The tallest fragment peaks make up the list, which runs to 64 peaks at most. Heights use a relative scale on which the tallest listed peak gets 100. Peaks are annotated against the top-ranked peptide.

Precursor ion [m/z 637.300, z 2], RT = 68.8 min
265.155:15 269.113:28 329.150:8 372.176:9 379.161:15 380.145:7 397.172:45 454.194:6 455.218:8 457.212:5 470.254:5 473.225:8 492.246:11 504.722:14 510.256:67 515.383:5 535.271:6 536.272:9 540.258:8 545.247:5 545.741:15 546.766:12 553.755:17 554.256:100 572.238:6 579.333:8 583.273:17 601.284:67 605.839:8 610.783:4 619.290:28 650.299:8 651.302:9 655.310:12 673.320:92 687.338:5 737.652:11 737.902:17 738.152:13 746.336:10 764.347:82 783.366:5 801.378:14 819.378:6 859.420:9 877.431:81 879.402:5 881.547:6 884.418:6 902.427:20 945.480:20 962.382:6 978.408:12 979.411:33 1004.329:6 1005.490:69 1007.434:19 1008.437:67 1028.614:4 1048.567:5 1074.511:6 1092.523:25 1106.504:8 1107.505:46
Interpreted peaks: 269.113 is y2 +SY, 397.172 is y3 +Q, 510.256 is y4 +I, 673.320 is y5 +Y, 801.378 is y6 +Q, 902.427 is y7 +T, 372.176 is b3 +EEI, 473.225 is b4 +T, 601.284 is b5 +Q, 764.347 is b6 +Y, 877.431 is b7 +I, 1005.490 is b8 +Q, 1092.523 is b9 +S, 379.161 is y3-18, 380.145 is y3-17, 492.246 is y4-18, 655.310 is y5-18, 783.366 is y6-18, 884.418 is y7-18, 455.218 is b4-18, 583.273 is b5-18, 746.336 is b6-18, 859.420 is b7-18, 1074.511 is b9-18
ID: EEITQYIQSY
Reliability: very high
Chemical formula: C57H84N12O21
Calculated mass: 1272.5874 Da
Matched intensity: 55%
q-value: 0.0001
From protein: Baculoviral IAP repeat-containing protein 1 (NAIP, Q13075)
Location: 234-243
Observed mass: 1272.585 Da
Order not fixed by the main ion series: E1-I3
Probable co-eluting peptide: KFMQDPMEVF [z=2] - 265.155 is y2, 535.271 is b4, 650.299 is b5, 1007.434 is b8, 1106.504 is b9

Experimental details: Sampled organism(s): Homo sapiens. Conditions of this sample: material: CD34-enriched hematopoietic progenitor cells from mobilized blood; clinical group: benign (no hematological malignancy); extract: HLA class I peptides (W6/32 immunoaffinity); method: nano-LC-MS/MS, Orbitrap Fusion Lumos, CID, positive. Keep in mind that nobody digested this sample with a protease before measuring it. Fragmented using CID.